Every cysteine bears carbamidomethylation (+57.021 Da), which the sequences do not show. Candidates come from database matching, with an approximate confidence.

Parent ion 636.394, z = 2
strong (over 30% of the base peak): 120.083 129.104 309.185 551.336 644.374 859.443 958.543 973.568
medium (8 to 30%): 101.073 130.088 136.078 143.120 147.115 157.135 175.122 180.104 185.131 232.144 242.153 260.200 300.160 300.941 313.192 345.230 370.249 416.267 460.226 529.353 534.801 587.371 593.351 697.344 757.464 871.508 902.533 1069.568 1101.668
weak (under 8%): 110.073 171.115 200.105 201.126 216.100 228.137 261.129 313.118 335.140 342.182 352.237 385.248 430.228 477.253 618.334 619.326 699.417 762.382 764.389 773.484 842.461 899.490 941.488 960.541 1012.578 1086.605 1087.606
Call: GIKAEEISALIK
ID confidence: confident
Close rivals: none in contention
Mods: none
Molecular formula: C57H102N14O18
Intensity explained: 33%
Bonds covered: 7 of 11
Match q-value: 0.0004
Stretches of unproven order: G1-I2, E6-A9
Assignments:
* 129.10 = y1-H2O
* 551.34 = y10 2+
* 973.57 = y9
* 147.12 = y1
* 143.12 = a2
* 902.53 = y8
* 260.20 = y2
* 370.25 = b4
* 130.09 = y1-NH3
* 1101.67 = y10
* 171.12 = b2
* 1012.58 = b10
* 899.49 = b9
* 773.48 = y7
* 385.25 = int ISAL
* 352.24 = b4-H2O
Further peaks fit a co-eluting peptide: LAQSNLDLALGR/2 at m/z 635.87, with y1 175.12, b2 185.13, y2 232.14, b3 313.19, y3 345.23, y4 416.27, y5 529.35, y7 757.46, y8 871.51, y9 958.54, y10 1086.61

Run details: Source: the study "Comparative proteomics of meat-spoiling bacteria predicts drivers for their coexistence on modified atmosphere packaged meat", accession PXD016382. Recorded for this sample: material: bacterial cells; medium: meat simulation medium; time: exponential growth phase. Digestion: trypsin. Spectra were recorded on Q Exactive HF-X using HCD fragmentation.